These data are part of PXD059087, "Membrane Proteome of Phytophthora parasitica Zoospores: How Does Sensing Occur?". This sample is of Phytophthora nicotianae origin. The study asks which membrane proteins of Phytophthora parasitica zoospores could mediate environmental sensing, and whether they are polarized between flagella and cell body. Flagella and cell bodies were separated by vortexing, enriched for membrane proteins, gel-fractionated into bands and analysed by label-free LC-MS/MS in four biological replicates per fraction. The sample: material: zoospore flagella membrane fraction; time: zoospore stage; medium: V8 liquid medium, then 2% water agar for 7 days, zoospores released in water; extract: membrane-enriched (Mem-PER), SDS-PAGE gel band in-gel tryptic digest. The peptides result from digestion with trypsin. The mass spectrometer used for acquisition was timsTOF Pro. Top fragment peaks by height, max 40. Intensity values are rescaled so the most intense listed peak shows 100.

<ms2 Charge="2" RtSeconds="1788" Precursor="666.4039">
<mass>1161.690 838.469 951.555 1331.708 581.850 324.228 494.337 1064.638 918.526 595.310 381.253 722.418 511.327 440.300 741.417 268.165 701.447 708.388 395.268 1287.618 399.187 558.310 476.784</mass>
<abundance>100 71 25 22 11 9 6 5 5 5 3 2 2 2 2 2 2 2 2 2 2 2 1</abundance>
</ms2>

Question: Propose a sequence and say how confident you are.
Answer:
* AVPILPTEAPVPK: almost certain

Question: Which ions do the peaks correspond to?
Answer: b3 = 268.17 | PIL internal = 324.23 | b4 = 381.25 | PTEA internal = 399.19 | b5 = 494.34 | y5 = 511.33 | PTEAPV internal = 595.31 | y7 = 741.42 | y8 = 838.47 | y9 = 951.56 | y10 = 1064.64 | y11 = 1161.69

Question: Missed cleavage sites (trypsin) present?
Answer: Zero.

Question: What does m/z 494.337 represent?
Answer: It is b5 at m/z 494.337: the first 5 residues (AVPIL), charge 1+.